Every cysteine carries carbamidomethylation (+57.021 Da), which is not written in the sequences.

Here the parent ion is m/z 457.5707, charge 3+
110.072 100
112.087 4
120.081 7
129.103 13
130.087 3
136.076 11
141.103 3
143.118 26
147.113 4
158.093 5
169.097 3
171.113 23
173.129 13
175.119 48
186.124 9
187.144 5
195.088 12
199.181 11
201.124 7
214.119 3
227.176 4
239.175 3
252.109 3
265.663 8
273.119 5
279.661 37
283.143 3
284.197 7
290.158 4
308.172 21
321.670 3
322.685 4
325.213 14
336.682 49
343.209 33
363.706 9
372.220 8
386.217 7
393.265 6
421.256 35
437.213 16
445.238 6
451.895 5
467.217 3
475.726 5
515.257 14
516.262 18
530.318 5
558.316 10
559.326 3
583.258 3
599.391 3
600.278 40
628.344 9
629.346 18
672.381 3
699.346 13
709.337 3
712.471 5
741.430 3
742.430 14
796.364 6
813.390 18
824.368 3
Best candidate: HGILHNVYFDR (confident)
Mods: none | Elemental formula: C63H91N19O16 | Calculated mass: 1369.6891 Da | Bonds covered: 8 of 10 | Protein: Nucleotide pyrophosphatase (FRAAL6035, Q0RD15) | Position in protein: 298-308 | Precursor neutral mass: 1369.690 Da | Order not fixed by the main ion series: H1-G2, F9-D10
Fragment assignments:
110.072 100 "H immonium"
112.087 4 "R-17 immonium"
120.081 7 "F immonium"
129.103 13 "unassigned"
130.087 3 "unassigned"
136.076 11 "Y immonium"
141.103 3 "unassigned"
143.118 26 "int. GI-28"
147.113 4 "unassigned"
158.093 5 "y(1)-17"
169.097 3 "unassigned"
171.113 23 "int. GI"
173.129 13 "unassigned"
175.119 48 "y(1)"
186.124 9 "int. NV-28"
187.144 5 "unassigned"
195.088 12 "b(2)"
199.181 11 "int. IL-28"
201.124 7 "unassigned"
214.119 3 "int. NV"
227.176 4 "int. IL"
239.175 3 "unassigned"
252.109 3 "int. HN"
265.663 8 "unassigned"
273.119 5 "y(2)-17"
279.661 37 "b(5)(2+)"
283.143 3 "unassigned"
284.197 7 "int. GIL"
290.158 4 "unassigned"
308.172 21 "b(3)"
321.670 3 "unassigned"
322.685 4 "unassigned"
325.213 14 "unassigned"
336.682 49 "b(6)(2+)"
343.209 33 "unassigned"
363.706 9 "unassigned"
372.220 8 "unassigned"
386.217 7 "b(7)(2+)"
393.265 6 "a(4)"
421.256 35 "b(4)"
437.213 16 "y(3)"
445.238 6 "unassigned"
451.895 5 "p-17(3+)"
467.217 3 "y(7)-17(2+)"
475.726 5 "y(7)(2+)"
515.257 14 "unassigned"
516.262 18 "unassigned"
530.318 5 "a(5)"
558.316 10 "b(5)"
559.326 3 "unassigned"
583.258 3 "unassigned"
599.391 3 "unassigned"
600.278 40 "y(4)"
628.344 9 "unassigned"
629.346 18 "unassigned"
672.381 3 "unassigned"
699.346 13 "y(5)"
709.337 3 "unassigned"
712.471 5 "unassigned"
741.430 3 "unassigned"
742.430 14 "unassigned"
796.364 6 "y(6)-17"
813.390 18 "y(6)"
824.368 3 "unassigned"

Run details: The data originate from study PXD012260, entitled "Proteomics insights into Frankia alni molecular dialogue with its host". The sample material stems from Frankia alni ACN14a. The digest was prepared with trypsin. These spectra were measured on Q Exactive.